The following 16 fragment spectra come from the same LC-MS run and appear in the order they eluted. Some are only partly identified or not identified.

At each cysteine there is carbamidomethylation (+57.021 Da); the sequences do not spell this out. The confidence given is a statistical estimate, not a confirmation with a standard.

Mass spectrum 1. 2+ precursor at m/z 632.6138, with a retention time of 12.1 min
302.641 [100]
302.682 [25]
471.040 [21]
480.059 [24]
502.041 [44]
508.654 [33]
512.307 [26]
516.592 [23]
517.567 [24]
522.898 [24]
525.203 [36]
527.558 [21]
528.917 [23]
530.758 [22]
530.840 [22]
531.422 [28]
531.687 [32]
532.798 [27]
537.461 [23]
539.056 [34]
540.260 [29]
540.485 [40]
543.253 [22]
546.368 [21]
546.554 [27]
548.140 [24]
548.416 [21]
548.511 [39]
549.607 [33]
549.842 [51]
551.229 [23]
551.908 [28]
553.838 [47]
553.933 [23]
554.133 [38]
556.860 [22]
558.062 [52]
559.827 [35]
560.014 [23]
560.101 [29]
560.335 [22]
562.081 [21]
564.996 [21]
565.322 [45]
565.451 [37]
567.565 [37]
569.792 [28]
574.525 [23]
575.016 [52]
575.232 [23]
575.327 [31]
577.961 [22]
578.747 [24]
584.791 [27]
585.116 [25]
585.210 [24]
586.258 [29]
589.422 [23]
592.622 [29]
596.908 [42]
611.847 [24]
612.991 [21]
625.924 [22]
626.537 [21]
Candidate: unknown
Neutral mass: 1263.213 Da

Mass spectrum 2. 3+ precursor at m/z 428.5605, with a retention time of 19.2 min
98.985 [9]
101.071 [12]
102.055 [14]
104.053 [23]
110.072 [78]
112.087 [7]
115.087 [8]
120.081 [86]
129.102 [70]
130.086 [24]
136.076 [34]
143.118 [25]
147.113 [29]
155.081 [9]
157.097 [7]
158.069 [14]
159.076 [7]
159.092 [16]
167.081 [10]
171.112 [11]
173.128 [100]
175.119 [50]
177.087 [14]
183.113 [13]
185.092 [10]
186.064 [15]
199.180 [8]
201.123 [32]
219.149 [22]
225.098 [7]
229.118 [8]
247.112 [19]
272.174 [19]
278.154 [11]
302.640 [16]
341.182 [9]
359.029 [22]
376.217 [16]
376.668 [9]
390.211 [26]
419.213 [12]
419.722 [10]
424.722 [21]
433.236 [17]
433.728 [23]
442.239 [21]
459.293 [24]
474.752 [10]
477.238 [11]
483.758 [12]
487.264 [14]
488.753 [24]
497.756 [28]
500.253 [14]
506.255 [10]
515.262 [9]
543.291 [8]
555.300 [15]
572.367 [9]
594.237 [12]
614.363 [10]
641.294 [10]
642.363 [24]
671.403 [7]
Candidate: none found
Neutral mass: 1282.660 Da

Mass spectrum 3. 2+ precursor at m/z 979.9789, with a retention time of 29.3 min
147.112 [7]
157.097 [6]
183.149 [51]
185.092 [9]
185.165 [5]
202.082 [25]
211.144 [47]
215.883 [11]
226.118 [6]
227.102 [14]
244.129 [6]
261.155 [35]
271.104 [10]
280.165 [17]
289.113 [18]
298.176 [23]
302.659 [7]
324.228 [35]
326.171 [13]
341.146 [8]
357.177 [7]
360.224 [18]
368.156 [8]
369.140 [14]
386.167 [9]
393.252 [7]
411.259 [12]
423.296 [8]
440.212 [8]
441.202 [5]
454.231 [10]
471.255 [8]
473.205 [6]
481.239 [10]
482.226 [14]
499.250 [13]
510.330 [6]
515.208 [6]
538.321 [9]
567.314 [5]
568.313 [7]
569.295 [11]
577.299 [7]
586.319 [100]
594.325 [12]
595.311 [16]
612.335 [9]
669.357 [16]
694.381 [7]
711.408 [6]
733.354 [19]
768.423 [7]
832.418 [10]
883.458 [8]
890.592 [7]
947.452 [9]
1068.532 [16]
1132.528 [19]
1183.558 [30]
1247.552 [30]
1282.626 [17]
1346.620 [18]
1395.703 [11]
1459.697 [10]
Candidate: none found
Neutral mass: 1957.943 Da

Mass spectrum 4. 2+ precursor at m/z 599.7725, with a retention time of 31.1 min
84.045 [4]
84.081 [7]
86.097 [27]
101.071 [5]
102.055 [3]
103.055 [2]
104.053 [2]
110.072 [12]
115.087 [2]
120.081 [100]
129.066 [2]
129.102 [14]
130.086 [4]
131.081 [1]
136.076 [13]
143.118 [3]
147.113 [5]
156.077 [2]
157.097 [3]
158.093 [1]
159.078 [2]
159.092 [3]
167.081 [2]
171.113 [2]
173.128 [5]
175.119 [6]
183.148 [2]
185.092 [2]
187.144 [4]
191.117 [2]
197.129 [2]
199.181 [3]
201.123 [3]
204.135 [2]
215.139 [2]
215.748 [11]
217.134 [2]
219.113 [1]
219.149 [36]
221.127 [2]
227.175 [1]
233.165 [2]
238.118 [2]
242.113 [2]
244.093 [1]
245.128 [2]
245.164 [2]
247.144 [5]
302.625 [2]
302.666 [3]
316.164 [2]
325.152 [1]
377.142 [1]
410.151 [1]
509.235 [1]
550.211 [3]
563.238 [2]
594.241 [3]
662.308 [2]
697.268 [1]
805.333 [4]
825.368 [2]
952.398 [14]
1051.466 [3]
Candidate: unidentified
Neutral mass: 1197.530 Da

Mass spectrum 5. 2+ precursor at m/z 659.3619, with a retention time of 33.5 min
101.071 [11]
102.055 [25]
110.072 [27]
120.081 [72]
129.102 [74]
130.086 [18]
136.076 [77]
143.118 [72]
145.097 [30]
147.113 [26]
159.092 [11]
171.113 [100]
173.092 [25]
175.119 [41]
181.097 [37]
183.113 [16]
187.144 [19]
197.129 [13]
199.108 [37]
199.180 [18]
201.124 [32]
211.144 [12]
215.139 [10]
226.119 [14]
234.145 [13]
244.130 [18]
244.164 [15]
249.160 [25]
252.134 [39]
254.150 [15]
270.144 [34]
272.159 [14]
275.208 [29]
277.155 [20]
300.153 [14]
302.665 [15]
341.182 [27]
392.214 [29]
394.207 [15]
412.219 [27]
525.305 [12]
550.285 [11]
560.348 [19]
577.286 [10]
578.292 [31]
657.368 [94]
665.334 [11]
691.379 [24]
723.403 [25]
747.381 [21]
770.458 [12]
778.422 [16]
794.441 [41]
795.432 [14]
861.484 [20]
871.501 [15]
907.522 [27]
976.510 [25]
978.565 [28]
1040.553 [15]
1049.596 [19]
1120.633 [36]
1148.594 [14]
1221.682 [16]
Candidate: LGEFTIPVAQSR
Chance of being right: 0.90
Monoisotopic mass: 1316.7089 Da
Neutral mass: 1316.709 Da
Order taken from the database: L1-G2, P7-S11
Interpreted peaks: 171.113 b2, 657.368 y6, 143.118 a2, 120.081 immonium F, 175.119 y1, 102.055 immonium E, 871.501 y8, 272.159 a3, 300.153 b3, 770.458 y7, 101.071 immonium Q

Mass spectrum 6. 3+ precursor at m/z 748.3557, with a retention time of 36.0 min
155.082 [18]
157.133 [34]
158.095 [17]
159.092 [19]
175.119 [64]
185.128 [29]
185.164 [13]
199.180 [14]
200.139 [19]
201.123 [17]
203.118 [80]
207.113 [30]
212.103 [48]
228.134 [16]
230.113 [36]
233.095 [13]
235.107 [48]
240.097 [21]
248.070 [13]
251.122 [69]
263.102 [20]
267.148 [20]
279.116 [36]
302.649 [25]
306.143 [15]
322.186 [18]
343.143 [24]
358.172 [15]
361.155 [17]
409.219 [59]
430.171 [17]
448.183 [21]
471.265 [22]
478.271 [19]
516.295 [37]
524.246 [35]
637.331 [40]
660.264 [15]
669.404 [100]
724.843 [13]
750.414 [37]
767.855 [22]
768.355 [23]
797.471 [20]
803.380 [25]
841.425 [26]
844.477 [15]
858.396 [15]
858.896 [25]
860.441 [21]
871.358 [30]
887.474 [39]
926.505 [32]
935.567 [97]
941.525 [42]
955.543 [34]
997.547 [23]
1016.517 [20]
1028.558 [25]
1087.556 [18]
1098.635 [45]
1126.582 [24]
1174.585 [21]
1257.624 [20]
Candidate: not identified
Neutral mass: 2242.045 Da

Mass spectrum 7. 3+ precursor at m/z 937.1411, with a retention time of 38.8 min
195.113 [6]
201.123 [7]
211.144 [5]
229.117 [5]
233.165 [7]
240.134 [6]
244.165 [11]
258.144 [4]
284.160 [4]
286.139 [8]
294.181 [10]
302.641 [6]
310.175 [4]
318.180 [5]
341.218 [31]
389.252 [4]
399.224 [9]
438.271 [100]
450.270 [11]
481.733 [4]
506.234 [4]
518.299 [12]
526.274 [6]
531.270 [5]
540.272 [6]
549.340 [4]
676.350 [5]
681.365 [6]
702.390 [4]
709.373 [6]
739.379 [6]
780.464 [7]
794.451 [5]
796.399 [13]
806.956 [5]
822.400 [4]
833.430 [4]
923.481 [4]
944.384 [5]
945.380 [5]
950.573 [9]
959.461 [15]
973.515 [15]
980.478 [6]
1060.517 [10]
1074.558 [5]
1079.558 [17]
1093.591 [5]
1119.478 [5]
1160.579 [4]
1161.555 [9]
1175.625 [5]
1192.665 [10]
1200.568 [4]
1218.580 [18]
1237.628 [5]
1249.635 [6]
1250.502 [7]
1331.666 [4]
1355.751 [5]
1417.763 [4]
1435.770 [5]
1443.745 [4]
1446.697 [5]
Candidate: no peptide assigned
Neutral mass: 2808.401 Da

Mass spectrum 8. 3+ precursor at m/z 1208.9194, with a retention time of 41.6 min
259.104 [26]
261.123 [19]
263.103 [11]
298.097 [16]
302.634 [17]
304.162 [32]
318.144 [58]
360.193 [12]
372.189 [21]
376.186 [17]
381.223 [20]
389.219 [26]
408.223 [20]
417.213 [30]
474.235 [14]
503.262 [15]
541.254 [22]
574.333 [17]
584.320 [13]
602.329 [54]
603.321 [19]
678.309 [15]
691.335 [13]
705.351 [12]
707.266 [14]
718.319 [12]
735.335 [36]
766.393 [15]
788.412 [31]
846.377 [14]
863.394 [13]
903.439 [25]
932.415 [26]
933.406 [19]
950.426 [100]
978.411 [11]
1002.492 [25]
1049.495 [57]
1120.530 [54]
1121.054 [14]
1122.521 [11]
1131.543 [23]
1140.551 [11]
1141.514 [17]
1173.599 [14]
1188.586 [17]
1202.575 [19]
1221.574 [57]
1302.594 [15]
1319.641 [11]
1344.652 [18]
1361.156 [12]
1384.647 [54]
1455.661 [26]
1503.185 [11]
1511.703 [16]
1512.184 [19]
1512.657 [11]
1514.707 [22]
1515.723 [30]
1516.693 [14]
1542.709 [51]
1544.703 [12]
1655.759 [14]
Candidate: no confident match
Neutral mass: 3623.736 Da

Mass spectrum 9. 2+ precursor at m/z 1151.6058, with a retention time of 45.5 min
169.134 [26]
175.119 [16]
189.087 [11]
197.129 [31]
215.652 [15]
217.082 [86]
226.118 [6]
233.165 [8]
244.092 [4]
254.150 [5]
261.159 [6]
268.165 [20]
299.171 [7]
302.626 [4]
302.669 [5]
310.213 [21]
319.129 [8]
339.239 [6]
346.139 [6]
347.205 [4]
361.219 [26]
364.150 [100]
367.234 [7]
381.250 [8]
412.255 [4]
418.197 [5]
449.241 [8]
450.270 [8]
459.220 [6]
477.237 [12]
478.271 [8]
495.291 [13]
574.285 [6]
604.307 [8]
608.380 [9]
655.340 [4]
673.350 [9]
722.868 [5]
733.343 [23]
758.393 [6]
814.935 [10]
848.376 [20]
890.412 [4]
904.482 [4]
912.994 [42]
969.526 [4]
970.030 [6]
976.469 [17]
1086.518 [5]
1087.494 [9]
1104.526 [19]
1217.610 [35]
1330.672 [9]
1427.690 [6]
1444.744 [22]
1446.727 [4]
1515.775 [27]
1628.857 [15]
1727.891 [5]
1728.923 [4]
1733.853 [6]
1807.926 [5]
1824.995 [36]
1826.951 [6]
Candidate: no reliable match
Neutral mass: 2301.197 Da

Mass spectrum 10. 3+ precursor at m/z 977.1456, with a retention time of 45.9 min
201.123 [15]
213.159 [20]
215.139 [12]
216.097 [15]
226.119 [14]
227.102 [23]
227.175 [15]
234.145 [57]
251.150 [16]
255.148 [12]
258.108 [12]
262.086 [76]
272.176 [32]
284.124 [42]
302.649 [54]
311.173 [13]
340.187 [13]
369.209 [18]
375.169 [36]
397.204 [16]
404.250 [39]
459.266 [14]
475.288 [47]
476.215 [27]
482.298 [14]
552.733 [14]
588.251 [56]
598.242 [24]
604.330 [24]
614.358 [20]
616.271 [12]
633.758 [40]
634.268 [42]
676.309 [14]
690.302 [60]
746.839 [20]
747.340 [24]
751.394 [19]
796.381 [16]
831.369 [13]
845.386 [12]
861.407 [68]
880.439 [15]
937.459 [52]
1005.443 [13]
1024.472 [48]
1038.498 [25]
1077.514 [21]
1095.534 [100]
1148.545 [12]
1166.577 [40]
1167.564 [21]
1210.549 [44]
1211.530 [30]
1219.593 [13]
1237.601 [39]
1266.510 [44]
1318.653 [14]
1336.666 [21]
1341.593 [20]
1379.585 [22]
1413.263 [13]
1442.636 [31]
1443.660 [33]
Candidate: no confident match
Neutral mass: 2928.415 Da

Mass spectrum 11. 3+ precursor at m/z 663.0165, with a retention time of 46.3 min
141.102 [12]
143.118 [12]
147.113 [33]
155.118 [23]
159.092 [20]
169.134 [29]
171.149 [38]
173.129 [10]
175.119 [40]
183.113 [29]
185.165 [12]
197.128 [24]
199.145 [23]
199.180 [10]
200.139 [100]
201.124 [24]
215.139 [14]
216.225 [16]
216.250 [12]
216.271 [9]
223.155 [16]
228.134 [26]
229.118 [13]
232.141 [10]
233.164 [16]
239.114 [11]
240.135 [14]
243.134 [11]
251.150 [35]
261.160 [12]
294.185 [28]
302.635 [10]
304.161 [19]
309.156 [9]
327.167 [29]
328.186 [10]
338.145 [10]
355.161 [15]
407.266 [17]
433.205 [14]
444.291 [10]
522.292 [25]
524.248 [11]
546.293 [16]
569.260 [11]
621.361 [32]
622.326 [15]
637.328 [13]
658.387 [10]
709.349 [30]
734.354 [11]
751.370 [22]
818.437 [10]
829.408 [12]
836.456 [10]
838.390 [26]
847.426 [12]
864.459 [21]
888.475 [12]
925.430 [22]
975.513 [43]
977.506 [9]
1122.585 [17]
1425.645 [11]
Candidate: FVADPKLYGMLETDFLK
Chance of being right: 0.40
Neutral mass: 1986.028 Da
Interpreted peaks: 147.113 y1, 522.292 y4, 407.266 y3, 433.205 b4

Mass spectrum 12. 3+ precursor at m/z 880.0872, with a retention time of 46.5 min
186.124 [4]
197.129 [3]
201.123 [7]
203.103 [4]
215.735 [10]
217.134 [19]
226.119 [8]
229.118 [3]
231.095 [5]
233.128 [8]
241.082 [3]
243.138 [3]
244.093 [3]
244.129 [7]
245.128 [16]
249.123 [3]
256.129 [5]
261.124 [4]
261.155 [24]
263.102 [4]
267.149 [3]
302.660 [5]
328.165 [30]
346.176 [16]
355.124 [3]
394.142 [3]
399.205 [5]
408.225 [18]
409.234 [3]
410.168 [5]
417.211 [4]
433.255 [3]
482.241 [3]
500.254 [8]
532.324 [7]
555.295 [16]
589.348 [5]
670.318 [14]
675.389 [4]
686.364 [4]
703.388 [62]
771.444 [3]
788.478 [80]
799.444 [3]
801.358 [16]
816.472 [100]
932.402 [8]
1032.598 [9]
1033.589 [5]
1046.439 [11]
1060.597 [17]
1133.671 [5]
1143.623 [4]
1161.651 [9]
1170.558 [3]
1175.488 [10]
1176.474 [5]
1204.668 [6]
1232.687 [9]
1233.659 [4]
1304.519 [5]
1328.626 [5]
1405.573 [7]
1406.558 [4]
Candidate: none found
Neutral mass: 2637.240 Da

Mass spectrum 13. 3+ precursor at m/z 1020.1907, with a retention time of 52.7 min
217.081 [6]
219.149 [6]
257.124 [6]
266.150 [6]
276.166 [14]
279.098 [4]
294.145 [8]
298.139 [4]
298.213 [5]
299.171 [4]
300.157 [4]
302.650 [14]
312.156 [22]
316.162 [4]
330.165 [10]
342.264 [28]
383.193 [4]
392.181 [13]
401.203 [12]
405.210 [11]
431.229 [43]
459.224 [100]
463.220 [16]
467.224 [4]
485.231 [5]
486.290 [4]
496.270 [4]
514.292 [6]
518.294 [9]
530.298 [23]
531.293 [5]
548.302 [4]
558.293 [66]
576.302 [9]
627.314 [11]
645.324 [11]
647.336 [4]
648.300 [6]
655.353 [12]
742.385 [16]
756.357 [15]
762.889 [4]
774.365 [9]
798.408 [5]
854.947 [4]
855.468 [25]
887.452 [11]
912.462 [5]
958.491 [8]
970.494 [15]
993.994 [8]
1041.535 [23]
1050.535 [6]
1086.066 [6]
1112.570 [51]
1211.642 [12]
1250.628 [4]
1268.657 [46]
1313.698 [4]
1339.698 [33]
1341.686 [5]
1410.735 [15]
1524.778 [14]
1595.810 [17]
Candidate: no confident match
Neutral mass: 3057.550 Da

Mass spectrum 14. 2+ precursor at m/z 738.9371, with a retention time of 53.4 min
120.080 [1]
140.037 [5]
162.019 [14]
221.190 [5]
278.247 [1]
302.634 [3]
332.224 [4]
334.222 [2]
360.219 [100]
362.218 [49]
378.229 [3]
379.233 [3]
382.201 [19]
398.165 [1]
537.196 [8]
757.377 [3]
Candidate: unassigned
Neutral mass: 1475.860 Da

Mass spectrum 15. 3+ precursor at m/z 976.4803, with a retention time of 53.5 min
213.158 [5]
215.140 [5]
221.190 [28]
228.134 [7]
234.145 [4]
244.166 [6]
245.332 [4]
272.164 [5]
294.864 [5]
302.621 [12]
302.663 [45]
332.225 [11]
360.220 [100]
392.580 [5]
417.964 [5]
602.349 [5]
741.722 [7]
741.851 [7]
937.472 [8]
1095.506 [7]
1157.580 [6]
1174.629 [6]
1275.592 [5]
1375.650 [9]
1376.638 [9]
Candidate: no confident match
Neutral mass: 2926.419 Da

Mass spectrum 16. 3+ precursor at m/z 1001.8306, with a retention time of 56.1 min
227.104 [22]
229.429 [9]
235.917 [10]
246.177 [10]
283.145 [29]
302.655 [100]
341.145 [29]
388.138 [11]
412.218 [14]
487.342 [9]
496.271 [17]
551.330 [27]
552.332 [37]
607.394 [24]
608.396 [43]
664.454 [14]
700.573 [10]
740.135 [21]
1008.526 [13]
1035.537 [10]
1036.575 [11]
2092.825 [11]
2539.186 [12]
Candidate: none found
Neutral mass: 3002.470 Da

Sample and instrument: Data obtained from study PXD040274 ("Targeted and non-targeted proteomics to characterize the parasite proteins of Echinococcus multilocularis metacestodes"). Organism(s): Echinococcus multilocularis. The sample: material: metacestode vesicle tissue; method: nanoLC C18, Q Exactive, data-dependent label-free. Peptides were produced with trypsin as the protease. Ions fragmented via HCD.